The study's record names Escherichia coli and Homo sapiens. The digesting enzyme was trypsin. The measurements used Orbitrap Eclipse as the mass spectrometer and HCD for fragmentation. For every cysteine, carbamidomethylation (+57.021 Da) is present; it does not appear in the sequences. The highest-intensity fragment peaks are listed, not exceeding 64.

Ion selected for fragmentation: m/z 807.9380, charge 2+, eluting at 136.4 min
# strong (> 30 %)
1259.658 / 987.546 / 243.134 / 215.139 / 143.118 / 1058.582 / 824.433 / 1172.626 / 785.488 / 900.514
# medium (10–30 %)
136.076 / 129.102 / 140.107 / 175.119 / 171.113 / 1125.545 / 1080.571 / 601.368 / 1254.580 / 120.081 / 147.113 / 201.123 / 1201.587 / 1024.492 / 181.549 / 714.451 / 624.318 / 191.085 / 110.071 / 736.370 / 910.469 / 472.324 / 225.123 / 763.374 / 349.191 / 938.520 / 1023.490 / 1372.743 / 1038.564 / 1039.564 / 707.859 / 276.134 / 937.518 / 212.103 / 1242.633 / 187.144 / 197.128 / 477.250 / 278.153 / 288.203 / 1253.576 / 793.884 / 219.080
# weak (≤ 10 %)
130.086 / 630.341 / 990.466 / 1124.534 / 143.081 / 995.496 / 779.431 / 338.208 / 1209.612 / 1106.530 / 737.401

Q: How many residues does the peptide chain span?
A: Residues: 14.

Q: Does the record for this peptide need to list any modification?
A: Yes. To be listed: propionylation on K12.

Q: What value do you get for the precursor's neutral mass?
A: Applying (m/z − 1.00728) × 2 yields 1613.861 Da.

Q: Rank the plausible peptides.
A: ELISNASDALEK[Propionyl]LR (90%)

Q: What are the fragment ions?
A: y1+ (175.119), int(IS) (201.123), a2+ (215.139), b2-H2O+ (225.123), b2+ (243.134), y2+ (288.203), b3-H2O+ (338.208), y3+ (472.324), y4+ (601.368), y5+ (714.451), y6+ (785.488), y7+ (900.514), y8+ (987.546), y9+ (1058.582), b11-H2O+ (1125.545), y10+ (1172.626), y11-NH3+ (1242.633), y11+ (1259.658), y12+ (1372.743)